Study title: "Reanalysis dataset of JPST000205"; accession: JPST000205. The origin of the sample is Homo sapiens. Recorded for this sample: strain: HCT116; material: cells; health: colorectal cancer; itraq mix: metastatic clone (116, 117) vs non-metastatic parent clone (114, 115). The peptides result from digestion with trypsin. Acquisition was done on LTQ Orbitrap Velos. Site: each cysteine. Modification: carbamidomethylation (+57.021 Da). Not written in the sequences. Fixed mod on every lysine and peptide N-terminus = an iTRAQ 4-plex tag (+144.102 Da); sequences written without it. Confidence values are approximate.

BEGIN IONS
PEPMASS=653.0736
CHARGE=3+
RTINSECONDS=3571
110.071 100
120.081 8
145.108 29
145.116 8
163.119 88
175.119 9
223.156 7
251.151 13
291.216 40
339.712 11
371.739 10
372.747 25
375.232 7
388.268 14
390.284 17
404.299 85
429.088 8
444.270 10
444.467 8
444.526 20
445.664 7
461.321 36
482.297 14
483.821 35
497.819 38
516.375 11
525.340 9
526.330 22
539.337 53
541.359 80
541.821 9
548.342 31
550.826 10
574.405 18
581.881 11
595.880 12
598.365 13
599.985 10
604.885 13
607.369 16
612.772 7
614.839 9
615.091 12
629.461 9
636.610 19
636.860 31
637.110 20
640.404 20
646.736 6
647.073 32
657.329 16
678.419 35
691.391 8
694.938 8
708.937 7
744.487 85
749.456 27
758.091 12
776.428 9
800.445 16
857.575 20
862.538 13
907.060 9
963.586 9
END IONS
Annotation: 291.216 [y1 +K], 404.299 [y2 +L], 541.359 [y3 +H], 678.419 [y4 +H], 339.712 [y4^2], 749.456 [y5 +A], 375.232 [y5^2], 862.538 [y6 +L], 963.586 [y7 +T], 482.297 [y7^2], 550.826 [y8^2 +H], 607.369 [y9^2 +I], 516.375 [b2 +VK], 629.461 [b3 +L], 744.487 [b4 +D], 372.747 [b4^2], 857.575 [b5 +I], 497.819 [b6^2 +H], 548.342 [b7^2 +T], 604.885 [b8^2 +L], 640.404 [b9^2 +A], 708.937 [b10^2 +H], 541.821 [y8-18^2], 598.365 [y9-18^2], 539.337 [b7-18^2], 595.880 [b8-18^2], 647.073 [precursor-18^3], 223.156 [IH-28 internal], 251.151 [IH internal], 110.071 [imm H]
Likeliest peptide: VKLDIHTLAHHLK
Confidence: 99%
Chemical formula: C82[13C]9H153N24[15N]3O20
Calculated monoisotopic mass: 1956.1998 Da
Error: -0.4 ppm
Intensity explained: 60%
Bond coverage: 11 of 12
Protein match: GTPase-activating protein and VPS9 domain-containing protein 1 (GAPVD1, Q14C86)
Location: 2-14
Protein's organism: Homo sapiens
Neutral mass: 1956.199 Da
Residues whose order the peaks leave open: V1-K2